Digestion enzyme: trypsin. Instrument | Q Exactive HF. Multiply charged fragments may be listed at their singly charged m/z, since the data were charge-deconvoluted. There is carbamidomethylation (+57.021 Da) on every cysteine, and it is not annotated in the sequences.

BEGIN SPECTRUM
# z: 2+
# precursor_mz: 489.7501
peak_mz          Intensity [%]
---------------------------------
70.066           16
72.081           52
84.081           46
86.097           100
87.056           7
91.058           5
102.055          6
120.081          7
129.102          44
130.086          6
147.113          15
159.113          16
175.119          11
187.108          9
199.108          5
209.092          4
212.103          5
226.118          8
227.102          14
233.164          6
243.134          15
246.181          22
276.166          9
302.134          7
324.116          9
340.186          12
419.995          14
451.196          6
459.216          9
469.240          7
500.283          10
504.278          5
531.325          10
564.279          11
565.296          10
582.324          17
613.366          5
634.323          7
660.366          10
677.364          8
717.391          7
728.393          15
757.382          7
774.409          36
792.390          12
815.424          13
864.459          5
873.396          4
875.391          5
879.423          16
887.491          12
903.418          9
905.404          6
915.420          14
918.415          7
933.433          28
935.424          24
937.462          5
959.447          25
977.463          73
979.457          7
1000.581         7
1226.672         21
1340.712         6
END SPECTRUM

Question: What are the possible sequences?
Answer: VSDIIM[+15.9949]ER 99%

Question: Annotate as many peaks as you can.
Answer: imm(L/I) at 86.097 | imm(V) at 72.081 | y7 at 879.423 | a2 at 159.113 | y6-CH4SO at 728.393 | y7-CH4SO at 815.424 | y6 at 792.390 | y4 at 564.279 | y1 at 175.119 | y4-CH4SO at 500.283 | b2 at 187.108 | y5 at 677.364 | b3 at 302.134 | y3 at 451.196 | imm(E) at 102.055 | y5-CH4SO at 613.366

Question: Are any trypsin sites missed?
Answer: No missed sites.